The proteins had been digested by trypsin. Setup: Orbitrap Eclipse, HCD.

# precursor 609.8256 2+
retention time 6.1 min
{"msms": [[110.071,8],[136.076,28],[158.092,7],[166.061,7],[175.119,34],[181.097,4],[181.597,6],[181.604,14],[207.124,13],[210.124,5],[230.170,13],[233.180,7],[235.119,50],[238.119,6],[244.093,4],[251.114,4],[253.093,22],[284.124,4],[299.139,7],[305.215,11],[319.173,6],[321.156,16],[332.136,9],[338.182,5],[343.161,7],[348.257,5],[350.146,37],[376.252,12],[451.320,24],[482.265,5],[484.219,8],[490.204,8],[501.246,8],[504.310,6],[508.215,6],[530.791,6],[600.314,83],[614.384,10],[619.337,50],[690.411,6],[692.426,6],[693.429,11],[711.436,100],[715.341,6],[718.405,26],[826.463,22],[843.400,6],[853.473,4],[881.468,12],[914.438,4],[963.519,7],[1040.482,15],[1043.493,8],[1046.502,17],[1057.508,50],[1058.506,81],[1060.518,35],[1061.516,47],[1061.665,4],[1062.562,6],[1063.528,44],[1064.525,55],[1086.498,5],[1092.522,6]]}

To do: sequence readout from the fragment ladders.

The neutral mass calculated from the precursor m/z 609.8256 and charge 2+ is 1217.637 Da.

y series, read from the C-terminus, beginning at water plus a proton (19.018):
y1 175.119: +156.101 = R
y2 338.182: +163.063 = Y
y3 501.246: +163.064 = Y
y4 600.314: +99.068 = V
y5 715.341: +115.027 = D
y6 843.400: +128.059 = Q
Whole peptide (MH+) minus the last y ion: 375.24 = A with the terminal +304.21

b ladder (N-terminus first), start = proton (1.007):
b1 376.252: +375.245 = A with the terminal +304.21
b2 504.310: +128.058 = Q
b3 619.337: +115.027 = D
b4 718.405: +99.068 = V
b5 881.468: +163.063 = Y
From the final b ion to the whole peptide (MH+ minus water): 319.17 = a gap (could be R + Y, in either order)

[+304.2071]-AQDVYYR matches; calculated mass 1217.637 Da.

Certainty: 99%
Peak annotations: y4 = 600.314; b3 = 619.337; y1 = 175.119; immonium Y = 136.076; b4 = 718.405; y2-NH3 = 321.156; b1 = 376.252; b5 = 881.468; whole tag = 305.215; y3-NH3 = 484.219; y3 = 501.246; y1-NH3 = 158.092; internal-QDV = 343.161; y5 = 715.341; y6 = 843.400; b2 = 504.310; a4 = 690.411; a1 = 348.257; y2 = 338.182; a5 = 853.473